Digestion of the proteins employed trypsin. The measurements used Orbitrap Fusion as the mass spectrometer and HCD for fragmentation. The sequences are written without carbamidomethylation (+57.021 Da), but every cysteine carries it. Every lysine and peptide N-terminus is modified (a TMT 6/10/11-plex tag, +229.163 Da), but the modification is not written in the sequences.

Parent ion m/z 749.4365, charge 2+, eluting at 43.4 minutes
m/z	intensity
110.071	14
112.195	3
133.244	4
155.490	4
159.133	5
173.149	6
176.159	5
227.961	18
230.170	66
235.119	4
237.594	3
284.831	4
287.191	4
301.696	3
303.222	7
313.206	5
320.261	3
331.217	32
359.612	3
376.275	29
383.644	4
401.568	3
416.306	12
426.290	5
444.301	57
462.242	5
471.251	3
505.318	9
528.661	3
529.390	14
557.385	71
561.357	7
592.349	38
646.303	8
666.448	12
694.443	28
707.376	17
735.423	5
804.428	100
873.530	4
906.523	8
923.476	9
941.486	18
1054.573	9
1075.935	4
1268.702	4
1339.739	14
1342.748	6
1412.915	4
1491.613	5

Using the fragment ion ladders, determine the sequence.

The precursor at m/z 749.4365, charge 2+, has a neutral mass of 1496.858 Da.

In the y series, reading runs from the C-terminus and begins at water plus a proton (19.018):
y1 376.275: +357.257 = K(+229.16)
y2 505.318: +129.043 = E
y3 592.349: +87.031 = S
y4 707.376: +115.027 = D
y5 804.428: +97.052 = P
y6 941.486: +137.058 = H
y7 1054.573: +113.087 = L/I
What remains between the final y ion and the whole peptide (MH+)? 443.29 = a gap that could be L/I + T, after taking off the terminal +229.16

Reading the b ions from the N-terminus, with a proton (1.007) as the start:
b1 331.217: +330.210 = T with the terminal +229.16
b2 444.301: +113.084 = L/I
b3 557.385: +113.084 = L/I
b4 694.443: +137.058 = H
b6 906.523: +212.080 = a gap that could be D + P
Difference between MH+ less water and the last b ion: 573.33 = a stretch that the mass alone does not identify

The peptide matched here is TIIHPDSEK; its mass is calculated as 1496.860 Da. The steps do not tell L from I, so the letters chosen there are not shown by the ladders.

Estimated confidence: confident
Assigned peaks: 110.071 -> imm. H, 230.170 -> whole tag, 235.119 -> internal HP, 303.222 -> a1, 331.217 -> b1, 376.275 -> y1, 416.306 -> a2, 426.290 -> b2-18, 444.301 -> b2, 462.242 -> y6-18^2, 471.251 -> y6^2, 505.318 -> y2, 529.390 -> a3, 557.385 -> b3, 592.349 -> y3, 666.448 -> a4, 694.443 -> b4, 707.376 -> y4, 804.428 -> y5, 906.523 -> b6, 923.476 -> y6-18, 941.486 -> y6, 1054.573 -> y7